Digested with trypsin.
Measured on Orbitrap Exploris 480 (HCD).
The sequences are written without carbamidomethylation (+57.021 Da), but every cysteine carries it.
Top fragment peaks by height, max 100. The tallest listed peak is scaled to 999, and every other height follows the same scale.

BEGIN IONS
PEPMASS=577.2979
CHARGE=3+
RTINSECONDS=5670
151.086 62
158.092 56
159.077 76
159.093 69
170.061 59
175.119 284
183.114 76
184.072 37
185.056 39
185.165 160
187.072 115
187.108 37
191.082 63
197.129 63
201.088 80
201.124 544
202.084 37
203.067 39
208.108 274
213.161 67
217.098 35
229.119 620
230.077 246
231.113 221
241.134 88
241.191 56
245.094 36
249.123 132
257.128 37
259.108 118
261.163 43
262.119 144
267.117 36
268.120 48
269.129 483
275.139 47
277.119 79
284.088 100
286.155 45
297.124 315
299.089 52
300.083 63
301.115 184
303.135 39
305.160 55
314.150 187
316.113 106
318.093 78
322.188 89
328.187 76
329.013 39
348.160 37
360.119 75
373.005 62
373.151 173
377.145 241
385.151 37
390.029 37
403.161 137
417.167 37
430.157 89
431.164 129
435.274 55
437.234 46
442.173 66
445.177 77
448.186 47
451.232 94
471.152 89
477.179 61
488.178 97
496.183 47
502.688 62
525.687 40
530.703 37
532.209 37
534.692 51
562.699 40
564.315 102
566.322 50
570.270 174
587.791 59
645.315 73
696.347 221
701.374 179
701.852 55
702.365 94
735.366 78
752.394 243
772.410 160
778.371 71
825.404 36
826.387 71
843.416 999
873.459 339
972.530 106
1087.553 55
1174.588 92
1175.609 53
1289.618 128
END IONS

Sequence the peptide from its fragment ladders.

Precursor m/z 577.2979, charge 3+, neutral mass 1728.872 Da.

y series, reading in from the C-terminus, initial value water plus a proton (19.018):
y1 175.119: +156.101 = R
y3 451.232: +276.113 = a mass that would fit E + F
y4 564.315: +113.083 = L/I
y5 701.374: +137.059 = H
y6 772.410: +71.036 = A
y7 873.459: +101.049 = T
y8 972.530: +99.071 = V
y9 1087.553: +115.023 = D
y10 1174.588: +87.035 = S
y11 1289.618: +115.030 = D
Remaining mass between the last y ion and MH+: 440.26 = an unread stretch

b series, read from the N-terminus, starting from a proton (1.007):
b2 229.119: +228.112 = a mass that would fit D + L/I, or E + V, or M + P
b3 328.187: +99.068 = V

Across the two ladders, b 328.187 to the complement of y 1289.618: 113.08 = L/I

That gives [228.112 Da]VLDSDVTAHL[276.113 Da]R; these steps do not settle the rest. Leu and Ile weigh the same, so both are written L.

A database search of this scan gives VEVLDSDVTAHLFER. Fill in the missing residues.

- VE: calculated 228.111, observed 228.112
- FE: calculated 276.111, observed 276.113
The peptide's calculated mass is 1728.868 Da.

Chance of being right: 98%
Assignments: y(1)+ at 175.12 | y(3)+ at 451.23 | y(4)+ at 564.32 | y(5)+ at 701.37 | y(6)+ at 772.41 | y(7)+ at 873.46 | y(7)++ at 437.23 | y(8)+ at 972.53 | y(9)+ at 1087.55 | y(10)+ at 1174.59 | y(10)++ at 587.79 | y(11)+ at 1289.62 | y(11)++ at 645.32 | y(12)++ at 701.85 | b(2)+ at 229.12 | b(3)+ at 328.19 | y(1)-NH3+ at 158.09 | y(2)-H2O+ at 286.16 | a(2)+ at 201.12 | int. DSD-H2O at 300.08 | int. DSD at 318.09 | int. AHL at 322.19